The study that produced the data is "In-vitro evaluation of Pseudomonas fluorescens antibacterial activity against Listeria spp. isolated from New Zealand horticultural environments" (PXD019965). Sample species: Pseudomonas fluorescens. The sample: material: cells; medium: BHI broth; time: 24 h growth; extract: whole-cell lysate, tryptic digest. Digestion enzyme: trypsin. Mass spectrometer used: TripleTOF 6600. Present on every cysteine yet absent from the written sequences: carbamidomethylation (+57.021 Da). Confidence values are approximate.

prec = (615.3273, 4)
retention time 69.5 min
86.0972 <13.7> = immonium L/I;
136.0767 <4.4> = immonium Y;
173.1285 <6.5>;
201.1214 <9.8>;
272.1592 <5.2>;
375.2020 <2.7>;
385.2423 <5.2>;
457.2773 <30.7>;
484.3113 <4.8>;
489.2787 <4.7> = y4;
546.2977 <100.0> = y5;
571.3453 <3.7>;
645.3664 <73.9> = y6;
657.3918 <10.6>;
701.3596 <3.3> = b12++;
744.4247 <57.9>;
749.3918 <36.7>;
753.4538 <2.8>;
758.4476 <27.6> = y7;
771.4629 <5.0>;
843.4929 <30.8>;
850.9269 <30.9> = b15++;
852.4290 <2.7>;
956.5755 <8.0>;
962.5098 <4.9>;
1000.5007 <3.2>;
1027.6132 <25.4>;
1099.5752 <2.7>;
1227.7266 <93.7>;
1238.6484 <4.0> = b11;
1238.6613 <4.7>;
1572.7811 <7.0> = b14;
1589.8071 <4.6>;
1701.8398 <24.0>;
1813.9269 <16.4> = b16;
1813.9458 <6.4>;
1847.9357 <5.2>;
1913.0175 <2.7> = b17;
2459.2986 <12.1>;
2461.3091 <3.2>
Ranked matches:
* GKLFVEHGQEIYNGQIVGLNSR (probable)
Mods: none
Molecular formula: C109H172N32O33
Theoretical neutral mass: 2457.2765 Da
Cleavages seen: 7 of 21
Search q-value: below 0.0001
Neutral mass: 2457.280 Da
Order not shown by the fragments: G1-I11, N13-G14, L19-R22
Probably co-isolated: TVALVSSIPNVK, charge 2, m/z 614.37; its peaks: b2 at 201.1214 | b3 at 272.1592 | b4 at 385.2423 | y4 at 457.2773 | b5 at 484.3113 | b6 at 571.3453 | y6 at 657.3918 | y7 at 744.4247 | b8 at 771.4629 | y8 at 843.4929 | y9 at 956.5755 | y10 at 1027.6132